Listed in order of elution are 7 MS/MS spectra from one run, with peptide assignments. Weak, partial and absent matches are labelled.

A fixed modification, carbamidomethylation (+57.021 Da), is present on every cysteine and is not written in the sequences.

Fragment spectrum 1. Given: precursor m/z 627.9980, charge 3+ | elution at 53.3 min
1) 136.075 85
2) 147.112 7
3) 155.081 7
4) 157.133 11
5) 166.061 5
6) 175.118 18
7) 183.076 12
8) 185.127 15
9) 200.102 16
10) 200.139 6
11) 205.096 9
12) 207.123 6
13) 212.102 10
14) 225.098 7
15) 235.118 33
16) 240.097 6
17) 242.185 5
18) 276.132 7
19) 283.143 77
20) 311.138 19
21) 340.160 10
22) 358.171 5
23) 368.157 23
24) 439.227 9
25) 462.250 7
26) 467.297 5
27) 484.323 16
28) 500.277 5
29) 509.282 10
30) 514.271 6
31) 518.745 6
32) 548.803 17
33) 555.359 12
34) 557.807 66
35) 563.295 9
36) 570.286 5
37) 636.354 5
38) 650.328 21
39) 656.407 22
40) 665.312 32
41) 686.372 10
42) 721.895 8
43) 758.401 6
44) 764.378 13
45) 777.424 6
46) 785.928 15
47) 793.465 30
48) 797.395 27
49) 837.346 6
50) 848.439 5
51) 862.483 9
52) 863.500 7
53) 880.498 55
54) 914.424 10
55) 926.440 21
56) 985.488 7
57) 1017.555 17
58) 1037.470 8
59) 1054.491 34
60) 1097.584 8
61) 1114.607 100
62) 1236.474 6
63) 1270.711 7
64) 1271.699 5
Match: YFGAATGVPHSHTAPLVR via the M+1 peak
Confidence in the match: 99%
Competing matches: none
Formula: C86H129N25O23; Theoretical neutral mass: 1879.9693 Da; Protein: RP-L18e (MEDL_7091, A0A8S3Q5A9)
Assignments:
1) 136.075 85 = immonium Y
2) 147.112 7 = ?
3) 155.081 7 = ?
4) 157.133 11 = ?
5) 166.061 5 = ?
6) 175.118 18 = y1
7) 183.076 12 = ?
8) 185.127 15 = ?
9) 200.102 16 = internal GAA
10) 200.139 6 = ?
11) 205.096 9 = internal FG
12) 207.123 6 = internal PH-CO
13) 212.102 10 = ?
14) 225.098 7 = internal HS
15) 235.118 33 = internal PH
16) 240.097 6 = ?
17) 242.185 5 = ?
18) 276.132 7 = internal FGA
19) 283.143 77 = a2
20) 311.138 19 = b2
21) 340.160 10 = ?
22) 358.171 5 = ?
23) 368.157 23 = b3
24) 439.227 9 = ?
25) 462.250 7 = ?
26) 467.297 5 = y4-NH3
27) 484.323 16 = y4
28) 500.277 5 = y9-H2O²⁺
29) 509.282 10 = y9²⁺
30) 514.271 6 = ?
31) 518.745 6 = ?
32) 548.803 17 = y10-H2O²⁺
33) 555.359 12 = y5
34) 557.807 66 = y10²⁺
35) 563.295 9 = ?
36) 570.286 5 = ?
37) 636.354 5 = ?
38) 650.328 21 = ?
39) 656.407 22 = y6
40) 665.312 32 = ?
41) 686.372 10 = y13²⁺
42) 721.895 8 = y14²⁺
43) 758.401 6 = ?
44) 764.378 13 = ?
45) 777.424 6 = ?
46) 785.928 15 = y16²⁺
47) 793.465 30 = y7
48) 797.395 27 = ?
49) 837.346 6 = ?
50) 848.439 5 = ?
51) 862.483 9 = y8-H2O
52) 863.500 7 = ?
53) 880.498 55 = y8
54) 914.424 10 = ?
55) 926.440 21 = ?
56) 985.488 7 = ?
57) 1017.555 17 = y9
58) 1037.470 8 = ?
59) 1054.491 34 = ?
60) 1097.584 8 = y10-NH3
61) 1114.607 100 = y10
62) 1236.474 6 = ?
63) 1270.711 7 = ?
64) 1271.699 5 = ?

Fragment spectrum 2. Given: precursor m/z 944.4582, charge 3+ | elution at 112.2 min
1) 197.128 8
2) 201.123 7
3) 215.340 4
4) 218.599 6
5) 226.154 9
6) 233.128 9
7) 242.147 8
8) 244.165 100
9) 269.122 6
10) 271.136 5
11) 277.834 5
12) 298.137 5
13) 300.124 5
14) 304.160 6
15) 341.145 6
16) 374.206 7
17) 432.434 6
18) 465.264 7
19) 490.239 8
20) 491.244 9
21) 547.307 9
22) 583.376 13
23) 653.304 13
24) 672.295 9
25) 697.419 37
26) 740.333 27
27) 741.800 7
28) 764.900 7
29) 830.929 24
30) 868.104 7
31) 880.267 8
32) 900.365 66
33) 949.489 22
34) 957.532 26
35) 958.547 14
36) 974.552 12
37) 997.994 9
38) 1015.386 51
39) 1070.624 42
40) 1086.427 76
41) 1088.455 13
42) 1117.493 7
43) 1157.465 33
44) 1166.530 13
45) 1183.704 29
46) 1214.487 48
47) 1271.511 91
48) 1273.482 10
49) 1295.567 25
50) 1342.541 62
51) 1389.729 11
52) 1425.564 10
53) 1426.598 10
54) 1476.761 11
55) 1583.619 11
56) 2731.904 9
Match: KVIEINPYLLGTM[Oxidation]AGGAADCSYWER via the M+1 peak
Confidence in the match: 99%
Competing matches: none
Formula: C125H192N32O39S2; Theoretical neutral mass: 2829.3466 Da; Protein: Proteasome subunit beta (MEDL_25257, A0A8S3RX24)
Assignments:
1) 197.128 8 = ?
2) 201.123 7 = ?
3) 215.340 4 = ?
4) 218.599 6 = ?
5) 226.154 9 = ?
6) 233.128 9 = ?
7) 242.147 8 = ?
8) 244.165 100 = ?
9) 269.122 6 = ?
10) 271.136 5 = ?
11) 277.834 5 = ?
12) 298.137 5 = ?
13) 300.124 5 = ?
14) 304.160 6 = y2
15) 341.145 6 = ?
16) 374.206 7 = internal PYL
17) 432.434 6 = ?
18) 465.264 7 = ?
19) 490.239 8 = y3
20) 491.244 9 = ?
21) 547.307 9 = ?
22) 583.376 13 = b5
23) 653.304 13 = y4
24) 672.295 9 = ?
25) 697.419 37 = b6
26) 740.333 27 = y5
27) 741.800 7 = ?
28) 764.900 7 = ?
29) 830.929 24 = ?
30) 868.104 7 = ?
31) 880.267 8 = ?
32) 900.365 66 = y6
33) 949.489 22 = ?
34) 957.532 26 = b8
35) 958.547 14 = ?
36) 974.552 12 = ?
37) 997.994 9 = ?
38) 1015.386 51 = y7
39) 1070.624 42 = b9
40) 1086.427 76 = y8
41) 1088.455 13 = ?
42) 1117.493 7 = ?
43) 1157.465 33 = y9
44) 1166.530 13 = ?
45) 1183.704 29 = b10
46) 1214.487 48 = y10
47) 1271.511 91 = y11
48) 1273.482 10 = ?
49) 1295.567 25 = ?
50) 1342.541 62 = y12
51) 1389.729 11 = ?
52) 1425.564 10 = ?
53) 1426.598 10 = ?
54) 1476.761 11 = ?
55) 1583.619 11 = ?
56) 2731.904 9 = ?

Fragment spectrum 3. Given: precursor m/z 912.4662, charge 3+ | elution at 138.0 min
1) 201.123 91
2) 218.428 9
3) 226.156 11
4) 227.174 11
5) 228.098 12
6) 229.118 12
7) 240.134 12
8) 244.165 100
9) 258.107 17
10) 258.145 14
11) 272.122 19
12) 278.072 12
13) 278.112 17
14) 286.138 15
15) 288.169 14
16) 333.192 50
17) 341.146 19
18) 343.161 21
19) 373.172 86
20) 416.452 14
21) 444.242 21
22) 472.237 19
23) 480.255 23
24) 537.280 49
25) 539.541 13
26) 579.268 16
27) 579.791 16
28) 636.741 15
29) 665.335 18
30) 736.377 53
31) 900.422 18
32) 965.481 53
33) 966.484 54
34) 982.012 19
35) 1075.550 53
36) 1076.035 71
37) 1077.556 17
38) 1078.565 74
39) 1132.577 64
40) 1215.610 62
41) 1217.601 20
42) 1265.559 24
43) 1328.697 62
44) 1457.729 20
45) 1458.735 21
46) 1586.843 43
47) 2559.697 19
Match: SLGDVLSTYN[Deamidated]VQELHLTQAQGFWK
Confidence in the match: 45%
Competing matches: SLGDVLSTYNVQELHLTQAQGFWK via the M+1 peak, probability 40%; SLGDVLSTYNVQ[Deamidated]ELHLTQAQGFWK, probability 5%
The 1 Da shift has two readings: isotope or deamidation.
Protein: PIGT (MEDL_1361, A0A8S3PQI4)
Assignments (top candidate):
1) 201.123 91 = b2
2) 218.428 9 = ?
3) 226.156 11 = ?
4) 227.174 11 = ?
5) 228.098 12 = ?
6) 229.118 12 = ?
7) 240.134 12 = b3-H2O
8) 244.165 100 = ?
9) 258.107 17 = internal QE
10) 258.145 14 = b3
11) 272.122 19 = internal GDV
12) 278.072 12 = ?
13) 278.112 17 = ?
14) 286.138 15 = internal LGD
15) 288.169 14 = ?
16) 333.192 50 = y2
17) 341.146 19 = ?
18) 343.161 21 = internal N[Deamidated]VQ
19) 373.172 86 = b4
20) 416.452 14 = ?
21) 444.242 21 = a5
22) 472.237 19 = b5
23) 480.255 23 = y3
24) 537.280 49 = y4
25) 539.541 13 = ?
26) 579.268 16 = ?
27) 579.791 16 = ?
28) 636.741 15 = ?
29) 665.335 18 = y5
30) 736.377 53 = y6
31) 900.422 18 = ?
32) 965.481 53 = y8
33) 966.484 54 = y8 isotope
34) 982.012 19 = ?
35) 1075.550 53 = ?
36) 1076.035 71 = y18²⁺
37) 1077.556 17 = ?
38) 1078.565 74 = y9
39) 1132.577 64 = y19²⁺
40) 1215.610 62 = y10
41) 1217.601 20 = ?
42) 1265.559 24 = ?
43) 1328.697 62 = y11
44) 1457.729 20 = y12
45) 1458.735 21 = y12 isotope
46) 1586.843 43 = ?
47) 2559.697 19 = ?

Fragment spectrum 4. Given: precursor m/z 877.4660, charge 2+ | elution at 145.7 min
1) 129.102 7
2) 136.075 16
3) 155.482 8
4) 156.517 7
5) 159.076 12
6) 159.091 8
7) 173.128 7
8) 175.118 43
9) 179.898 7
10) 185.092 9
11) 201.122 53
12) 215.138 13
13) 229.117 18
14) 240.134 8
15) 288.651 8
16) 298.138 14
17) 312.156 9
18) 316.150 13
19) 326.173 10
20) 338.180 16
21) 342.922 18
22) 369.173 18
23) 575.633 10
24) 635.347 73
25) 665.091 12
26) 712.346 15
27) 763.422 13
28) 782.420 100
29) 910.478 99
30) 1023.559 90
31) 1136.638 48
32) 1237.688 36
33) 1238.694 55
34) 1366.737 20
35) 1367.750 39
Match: DLSAETLLQFPSIYR via the M+1 peak
Confidence in the match: 99%
Competing matches: none
Formula: C80H125N19O25; Theoretical neutral mass: 1751.9094 Da; Protein: Phospholipid-transporting ATPase (MEDL_37285, A0A8S3SR72)
Assignments:
1) 129.102 7 = ?
2) 136.075 16 = immonium Y
3) 155.482 8 = ?
4) 156.517 7 = ?
5) 159.076 12 = internal SA
6) 159.091 8 = ?
7) 173.128 7 = ?
8) 175.118 43 = y1
9) 179.898 7 = ?
10) 185.092 9 = internal PS
11) 201.122 53 = a2
12) 215.138 13 = internal TL
13) 229.117 18 = b2
14) 240.134 8 = ?
15) 288.651 8 = ?
16) 298.138 14 = b3-H2O
17) 312.156 9 = ?
18) 316.150 13 = b3
19) 326.173 10 = ?
20) 338.180 16 = y2
21) 342.922 18 = ?
22) 369.173 18 = b4-H2O
23) 575.633 10 = ?
24) 635.347 73 = y5
25) 665.091 12 = ?
26) 712.346 15 = b7-H2O
27) 763.422 13 = ?
28) 782.420 100 = y6
29) 910.478 99 = y7
30) 1023.559 90 = y8
31) 1136.638 48 = y9
32) 1237.688 36 = y10
33) 1238.694 55 = y10 isotope
34) 1366.737 20 = y11
35) 1367.750 39 = y11 isotope

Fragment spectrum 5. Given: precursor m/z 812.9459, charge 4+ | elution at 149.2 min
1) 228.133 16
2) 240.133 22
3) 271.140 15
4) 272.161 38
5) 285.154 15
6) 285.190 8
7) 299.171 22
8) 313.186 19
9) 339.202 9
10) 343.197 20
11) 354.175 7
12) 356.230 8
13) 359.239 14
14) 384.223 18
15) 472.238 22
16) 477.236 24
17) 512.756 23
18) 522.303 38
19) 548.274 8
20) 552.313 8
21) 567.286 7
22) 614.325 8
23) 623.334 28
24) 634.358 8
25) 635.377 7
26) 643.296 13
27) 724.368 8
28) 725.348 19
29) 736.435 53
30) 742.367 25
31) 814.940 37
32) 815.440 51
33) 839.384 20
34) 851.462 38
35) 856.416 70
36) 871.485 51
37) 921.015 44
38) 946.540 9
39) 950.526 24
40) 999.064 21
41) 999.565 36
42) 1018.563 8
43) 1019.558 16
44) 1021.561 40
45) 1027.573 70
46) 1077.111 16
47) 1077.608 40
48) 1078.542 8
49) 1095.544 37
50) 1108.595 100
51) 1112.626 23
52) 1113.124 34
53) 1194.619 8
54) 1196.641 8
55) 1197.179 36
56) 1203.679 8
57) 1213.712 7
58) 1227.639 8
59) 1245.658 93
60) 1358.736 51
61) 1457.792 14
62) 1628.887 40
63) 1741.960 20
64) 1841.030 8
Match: SALAEGNVNPAAVGGVVIGNVLHSAVDTIYIAR via the M+1 peak
Confidence in the match: 99%
Competing matches: none
Formula: C143H235N41O45; Theoretical neutral mass: 3246.7361 Da; Protein: ACAA2 (MEDL_60211, A0A8S3UW29)
Assignments:
1) 228.133 16 = internal AVG
2) 240.133 22 = internal PAA
3) 271.140 15 = internal GNV
4) 272.161 38 = b3
5) 285.154 15 = internal IGN
6) 285.190 8 = ?
7) 299.171 22 = internal AAVG
8) 313.186 19 = internal VGGV
9) 339.202 9 = internal PAAV
10) 343.197 20 = b4
11) 354.175 7 = internal NPAA
12) 356.230 8 = ?
13) 359.239 14 = y3
14) 384.223 18 = internal VIGN
15) 472.238 22 = b5
16) 477.236 24 = ?
17) 512.756 23 = ?
18) 522.303 38 = y4
19) 548.274 8 = ?
20) 552.313 8 = ?
21) 567.286 7 = ?
22) 614.325 8 = y11-H2O²⁺
23) 623.334 28 = y11²⁺
24) 634.358 8 = ?
25) 635.377 7 = ?
26) 643.296 13 = b7
27) 724.368 8 = b8-H2O
28) 725.348 19 = b8-NH3
29) 736.435 53 = y6
30) 742.367 25 = b8
31) 814.940 37 = y15²⁺
32) 815.440 51 = y15²⁺ isotope
33) 839.384 20 = b9-NH3
34) 851.462 38 = y7
35) 856.416 70 = b9
36) 871.485 51 = y16²⁺
37) 921.015 44 = y17²⁺
38) 946.540 9 = ?
39) 950.526 24 = y8
40) 999.064 21 = y19²⁺
41) 999.565 36 = y19²⁺ isotope
42) 1018.563 8 = y20-H2O²⁺
43) 1019.558 16 = ?
44) 1021.561 40 = y9
45) 1027.573 70 = y20²⁺
46) 1077.111 16 = y21²⁺
47) 1077.608 40 = y21²⁺ isotope
48) 1078.542 8 = ?
49) 1095.544 37 = b12
50) 1108.595 100 = y10
51) 1112.626 23 = y22²⁺
52) 1113.124 34 = y22²⁺ isotope
53) 1194.619 8 = b13
54) 1196.641 8 = ?
55) 1197.179 36 = ?
56) 1203.679 8 = ?
57) 1213.712 7 = ?
58) 1227.639 8 = y11-H2O
59) 1245.658 93 = y11
60) 1358.736 51 = y12
61) 1457.792 14 = ?
62) 1628.887 40 = y15
63) 1741.960 20 = y16
64) 1841.030 8 = y17

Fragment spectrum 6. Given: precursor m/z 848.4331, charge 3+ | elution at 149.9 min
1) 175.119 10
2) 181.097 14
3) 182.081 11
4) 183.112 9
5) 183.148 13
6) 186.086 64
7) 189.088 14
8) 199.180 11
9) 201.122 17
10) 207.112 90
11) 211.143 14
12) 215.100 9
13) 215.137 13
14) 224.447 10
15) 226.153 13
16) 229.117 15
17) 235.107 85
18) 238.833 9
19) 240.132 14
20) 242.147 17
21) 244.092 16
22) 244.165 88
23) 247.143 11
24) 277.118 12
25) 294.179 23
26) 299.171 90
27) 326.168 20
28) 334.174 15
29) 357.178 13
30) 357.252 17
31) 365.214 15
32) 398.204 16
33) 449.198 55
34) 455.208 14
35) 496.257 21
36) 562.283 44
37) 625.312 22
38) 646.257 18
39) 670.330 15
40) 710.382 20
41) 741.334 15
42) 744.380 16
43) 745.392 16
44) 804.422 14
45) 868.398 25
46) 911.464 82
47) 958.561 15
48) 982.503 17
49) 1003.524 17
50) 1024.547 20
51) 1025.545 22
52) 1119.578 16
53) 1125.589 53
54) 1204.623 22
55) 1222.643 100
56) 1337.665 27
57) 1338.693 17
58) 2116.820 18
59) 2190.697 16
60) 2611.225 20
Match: SFVDILSTDQVDPTISNTIMAFK via the M+1 peak
Confidence in the match: 99%
Competing matches: none
Formula: C113H180N26O38S; Theoretical neutral mass: 2541.2673 Da
Assignments:
1) 175.119 10 = ?
2) 181.097 14 = ?
3) 182.081 11 = ?
4) 183.112 9 = y3²⁺
5) 183.148 13 = ?
6) 186.086 64 = ?
7) 189.088 14 = internal ST
8) 199.180 11 = ?
9) 201.122 17 = internal LS
10) 207.112 90 = a2
11) 211.143 14 = ?
12) 215.100 9 = internal VD
13) 215.137 13 = internal TI
14) 224.447 10 = ?
15) 226.153 13 = ?
16) 229.117 15 = internal DI
17) 235.107 85 = b2
18) 238.833 9 = ?
19) 240.132 14 = ?
20) 242.147 17 = ?
21) 244.092 16 = internal DQ
22) 244.165 88 = ?
23) 247.143 11 = internal FV
24) 277.118 12 = ?
25) 294.179 23 = y2
26) 299.171 90 = ?
27) 326.168 20 = ?
28) 334.174 15 = b3
29) 357.178 13 = ?
30) 357.252 17 = ?
31) 365.214 15 = y3
32) 398.204 16 = ?
33) 449.198 55 = b4
34) 455.208 14 = ?
35) 496.257 21 = y4
36) 562.283 44 = b5
37) 625.312 22 = ?
38) 646.257 18 = ?
39) 670.330 15 = ?
40) 710.382 20 = y6
41) 741.334 15 = ?
42) 744.380 16 = b7-H2O
43) 745.392 16 = ?
44) 804.422 14 = ?
45) 868.398 25 = ?
46) 911.464 82 = y8
47) 958.561 15 = ?
48) 982.503 17 = ?
49) 1003.524 17 = ?
50) 1024.547 20 = y9
51) 1025.545 22 = y9 isotope
52) 1119.578 16 = ?
53) 1125.589 53 = y10
54) 1204.623 22 = y11-H2O
55) 1222.643 100 = y11
56) 1337.665 27 = y12
57) 1338.693 17 = ?
58) 2116.820 18 = ?
59) 2190.697 16 = ?
60) 2611.225 20 = ?

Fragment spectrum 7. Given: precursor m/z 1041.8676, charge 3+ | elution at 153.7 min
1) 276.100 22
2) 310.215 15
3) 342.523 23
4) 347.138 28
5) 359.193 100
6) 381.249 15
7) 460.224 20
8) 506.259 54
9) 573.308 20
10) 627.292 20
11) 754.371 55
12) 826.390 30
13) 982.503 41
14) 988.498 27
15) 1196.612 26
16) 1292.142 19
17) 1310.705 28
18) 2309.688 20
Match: M[Oxidation]QALLQTWPTLEADQALTLLDFTFPDK via the M+1 peak
Confidence in the match: 90%
Competing matches: none
Formula: C143H220N32O44S; Theoretical neutral mass: 3121.5682 Da; Protein: PIK3CA_B_D (MEDL_61433, A0A8S3V4B9)
Assignments:
1) 276.100 22 = b2
2) 310.215 15 = ?
3) 342.523 23 = ?
4) 347.138 28 = b3
5) 359.193 100 = y3
6) 381.249 15 = ?
7) 460.224 20 = b4
8) 506.259 54 = y4
9) 573.308 20 = b5
10) 627.292 20 = ?
11) 754.371 55 = y6
12) 826.390 30 = ?
13) 982.503 41 = y8
14) 988.498 27 = b8
15) 1196.612 26 = y10
16) 1292.142 19 = ?
17) 1310.705 28 = ?
18) 2309.688 20 = ?

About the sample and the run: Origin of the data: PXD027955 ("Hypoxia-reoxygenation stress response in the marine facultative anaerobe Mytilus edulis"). Biological source: Mytilus edulis. Recorded for this sample: material: digestive gland mitochondria; extract: phosphoprotein enrichment; treatment: hypoxia-reoxygenation (10 min anoxia, 15 min reoxygenation). enzyme=trypsin. Tandem mass spectra were obtained on Q Exactive.